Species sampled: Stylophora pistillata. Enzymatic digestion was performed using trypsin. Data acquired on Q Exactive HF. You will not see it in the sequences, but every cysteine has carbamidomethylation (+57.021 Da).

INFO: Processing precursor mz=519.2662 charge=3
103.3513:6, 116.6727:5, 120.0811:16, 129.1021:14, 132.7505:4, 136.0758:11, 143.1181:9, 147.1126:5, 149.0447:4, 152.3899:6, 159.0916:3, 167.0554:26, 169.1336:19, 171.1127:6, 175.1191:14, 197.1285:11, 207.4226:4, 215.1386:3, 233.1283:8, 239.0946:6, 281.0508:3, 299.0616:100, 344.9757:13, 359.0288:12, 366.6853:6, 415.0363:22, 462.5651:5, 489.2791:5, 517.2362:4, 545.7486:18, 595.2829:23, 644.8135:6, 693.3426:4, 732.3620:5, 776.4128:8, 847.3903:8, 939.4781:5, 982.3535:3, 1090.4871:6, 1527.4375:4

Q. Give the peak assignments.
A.
| m/z | ion |
|---|---|
| 175.12 | y1 +R |
| 489.28 | y4 +KGE |
| 732.36 | y7 +AGD |
| 366.69 | y7^2 |
| 847.39 | y8 +N(+0.98) |
| 517.24 | y9^2 +W |
| 1090.49 | y10 +G |
| 545.75 | y10^2 |
| 595.28 | y11^2 +V |
| 644.81 | y12^2 +V |
| 693.34 | y13^2 +P |
| 462.57 | y13^3 |
| 171.11 | b2 +GL |
| 143.12 | a2 |
| 159.09 | immonium W |

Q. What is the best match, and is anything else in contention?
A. GLPVVGWN(+0.98)AGDKGER
Assignment confidence: 99%
Not ruled out: none